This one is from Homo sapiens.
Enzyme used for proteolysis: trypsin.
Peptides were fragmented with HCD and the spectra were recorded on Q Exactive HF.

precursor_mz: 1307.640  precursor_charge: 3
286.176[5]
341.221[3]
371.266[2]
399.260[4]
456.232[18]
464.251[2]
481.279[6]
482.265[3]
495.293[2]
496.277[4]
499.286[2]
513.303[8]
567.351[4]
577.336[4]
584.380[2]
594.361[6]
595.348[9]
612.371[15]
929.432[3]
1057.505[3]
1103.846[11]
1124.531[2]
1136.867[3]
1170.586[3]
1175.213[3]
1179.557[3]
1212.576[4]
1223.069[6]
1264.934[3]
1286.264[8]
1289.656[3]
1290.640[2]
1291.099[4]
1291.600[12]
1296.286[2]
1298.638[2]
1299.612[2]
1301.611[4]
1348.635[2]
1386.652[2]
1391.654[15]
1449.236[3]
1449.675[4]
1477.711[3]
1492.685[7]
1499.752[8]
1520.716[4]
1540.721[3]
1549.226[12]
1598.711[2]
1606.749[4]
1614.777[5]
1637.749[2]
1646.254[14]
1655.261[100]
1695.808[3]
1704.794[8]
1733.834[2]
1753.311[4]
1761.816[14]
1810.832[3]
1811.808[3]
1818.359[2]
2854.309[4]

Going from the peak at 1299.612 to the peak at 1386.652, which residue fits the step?
Observed 87.040, residue mass 87.032, matched to serine (S).

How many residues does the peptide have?
The peptide is 37 residues long.

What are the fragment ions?
1655.26: y31++, 456.23: y4, 612.37: b6, 1391.65: y26++, 1761.82: y33++, 1646.25: y31-H2O++, 1549.23: y29++, 1291.60: y24++, 595.35: b6-NH3, 1704.79: y32++, 513.30: b5, 1499.75: y14, 1492.69: y28++, 594.36: b6-H2O, 1223.07: y23++, 1614.78: y15, 286.18: b3, 1606.75: y30++, 496.28: b5-NH3, 399.26: b4, 1212.58: y34+++, 1753.31: y33-NH3++, 1301.61: prec-H2O+++, 341.22: int(LLN), 1540.72: y29-NH3++, 1695.81: y32-H2O++, 1170.59: y11, 1179.56: y22++, 929.43: y9, 1057.51: y10, 1299.61: y12, 584.38: a6, 495.29: b5-H2O, 1818.36: y34++, 1386.65: y13, 371.27: a4

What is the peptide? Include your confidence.
ATLLNVPDLSDSIHSANASERDDISEIQSLASDHSGR
Match confidence: 99%